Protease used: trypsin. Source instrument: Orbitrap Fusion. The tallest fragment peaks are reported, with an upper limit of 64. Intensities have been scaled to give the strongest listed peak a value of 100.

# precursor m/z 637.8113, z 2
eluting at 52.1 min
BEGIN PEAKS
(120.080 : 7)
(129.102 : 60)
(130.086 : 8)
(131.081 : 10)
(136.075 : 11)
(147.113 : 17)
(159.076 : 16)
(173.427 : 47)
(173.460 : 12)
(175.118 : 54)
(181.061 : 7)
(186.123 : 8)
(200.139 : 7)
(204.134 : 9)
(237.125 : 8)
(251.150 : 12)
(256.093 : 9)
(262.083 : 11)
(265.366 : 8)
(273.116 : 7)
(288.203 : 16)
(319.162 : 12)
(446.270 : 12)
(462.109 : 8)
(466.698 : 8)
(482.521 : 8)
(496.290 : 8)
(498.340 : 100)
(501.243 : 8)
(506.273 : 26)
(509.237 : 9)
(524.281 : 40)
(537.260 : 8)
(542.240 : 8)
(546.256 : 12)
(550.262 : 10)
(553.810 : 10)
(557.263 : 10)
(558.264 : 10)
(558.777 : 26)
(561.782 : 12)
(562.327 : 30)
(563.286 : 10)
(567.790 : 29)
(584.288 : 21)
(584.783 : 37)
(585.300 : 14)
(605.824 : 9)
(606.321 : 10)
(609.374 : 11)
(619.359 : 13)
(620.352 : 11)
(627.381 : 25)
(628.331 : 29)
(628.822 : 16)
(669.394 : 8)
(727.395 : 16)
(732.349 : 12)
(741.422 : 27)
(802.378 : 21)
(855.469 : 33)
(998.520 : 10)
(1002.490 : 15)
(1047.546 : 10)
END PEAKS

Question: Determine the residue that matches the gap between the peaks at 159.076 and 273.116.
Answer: It works out to 114.040, which fits asparagine (N) (residue mass 114.043).

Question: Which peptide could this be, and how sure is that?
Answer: SANM[Oxidation]NNEPLIR (confidence 99%)

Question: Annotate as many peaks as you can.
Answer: 131.081 (a2+), 159.076 (b2+), 175.118 (y1+), 256.093 (b3-NH3+), 273.116 (b3+), 288.203 (y2+), 498.340 (y4+), 550.262 (y9-NH3++), 558.777 (y9++), 609.374 (y5-H2O+), 627.381 (y5+), 741.422 (y6+), 855.469 (y7+), 1002.490 (y8+)

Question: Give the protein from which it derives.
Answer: Amino acid ABC transporter ATP-binding protein (WMQ36_02360, A0ABV1D098, Enterocloster hominis), residues 2 to 12.

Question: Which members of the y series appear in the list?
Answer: y1, y2, y4, y5, y6, y7, y8 and y9.

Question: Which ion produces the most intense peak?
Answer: The ion at m/z 498.340 is y4+, corresponding to the last 4 residues (PLIR), charge 1+.